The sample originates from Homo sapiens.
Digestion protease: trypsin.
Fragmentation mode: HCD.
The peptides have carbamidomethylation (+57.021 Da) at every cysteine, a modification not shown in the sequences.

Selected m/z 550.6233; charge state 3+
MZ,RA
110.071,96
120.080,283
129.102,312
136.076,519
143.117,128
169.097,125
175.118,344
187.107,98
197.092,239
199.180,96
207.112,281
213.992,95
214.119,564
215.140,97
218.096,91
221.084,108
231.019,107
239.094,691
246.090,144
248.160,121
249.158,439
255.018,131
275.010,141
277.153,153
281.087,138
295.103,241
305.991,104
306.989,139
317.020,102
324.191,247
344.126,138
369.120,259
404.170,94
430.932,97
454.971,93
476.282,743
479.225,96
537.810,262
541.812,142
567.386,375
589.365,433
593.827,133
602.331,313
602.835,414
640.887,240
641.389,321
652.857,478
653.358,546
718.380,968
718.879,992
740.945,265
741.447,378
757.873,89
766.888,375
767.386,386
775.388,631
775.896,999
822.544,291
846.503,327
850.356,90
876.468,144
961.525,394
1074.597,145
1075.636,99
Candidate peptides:
#1 VNMTELDKEISTLR at M+1, probability 90%
Molecular formula: C69H121N19O25S | Explained intensity: 53% | Bonds covered: 10 of 13 | Species: Homo sapiens | Order not fixed by the main ion series: K8-E9, S11-L13
Peak labels:
m/z 175.118: y(1)
m/z 476.282: y(4)
m/z 589.365: y(5)
m/z 846.503: y(7)
m/z 961.525: y(8)
m/z 537.810: y(9)²⁺
m/z 602.331: y(10)²⁺
m/z 652.857: y(11)²⁺
m/z 718.380: y(12)²⁺
m/z 775.388: y(13)²⁺
m/z 214.119: b(2)
m/z 593.827: y(10)-NH3²⁺
m/z 766.888: y(13)-NH3²⁺
m/z 197.092: b(2)-NH3
m/z 602.835: y(10)²⁺ M+1
m/z 653.358: y(11)²⁺ M+1
m/z 718.879: y(12)²⁺ M+1
m/z 767.386: y(13)-NH3²⁺ M+1
m/z 775.896: y(13)²⁺ M+1